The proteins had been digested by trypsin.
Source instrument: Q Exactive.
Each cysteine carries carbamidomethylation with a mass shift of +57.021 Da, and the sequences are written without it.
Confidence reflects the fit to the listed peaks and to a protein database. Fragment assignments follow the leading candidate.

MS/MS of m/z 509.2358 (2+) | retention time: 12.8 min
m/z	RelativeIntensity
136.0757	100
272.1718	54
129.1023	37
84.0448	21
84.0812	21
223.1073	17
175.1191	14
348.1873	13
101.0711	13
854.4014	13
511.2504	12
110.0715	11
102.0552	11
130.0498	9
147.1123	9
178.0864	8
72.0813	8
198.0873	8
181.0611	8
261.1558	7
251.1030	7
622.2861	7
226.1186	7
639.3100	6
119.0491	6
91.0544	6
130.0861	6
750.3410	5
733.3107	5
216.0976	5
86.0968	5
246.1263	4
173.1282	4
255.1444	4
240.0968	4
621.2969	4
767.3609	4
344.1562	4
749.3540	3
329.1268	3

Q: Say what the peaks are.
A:
84.04	Q-NH3 immonium
84.08	K-NH3 immonium
101.07	Q immonium
129.10	y1-H2O
130.09	y1-NH3
136.08	Y immonium
147.11	y1
198.09	SQ-H2O internal
216.10	SQ internal
223.11	a2
251.10	b2
261.16	y2
344.16	SQQ internal
348.19	y3
511.25	y4
621.30	y5-H2O
622.29	y5-NH3
639.31	y5
749.35	y6-H2O
750.34	y6-NH3
767.36	y6
854.40	y7

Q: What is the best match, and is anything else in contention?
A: YSQQYSNK (almost certain, 99%)

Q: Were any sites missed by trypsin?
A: None were missed.

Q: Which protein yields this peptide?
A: OST3 (MEDL_50647, A0A8S3TX74), residues 103 to 110 (shared; other genes: 1).

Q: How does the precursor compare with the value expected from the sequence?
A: Calculated m/z: 509.2354; error: +0.7 ppm.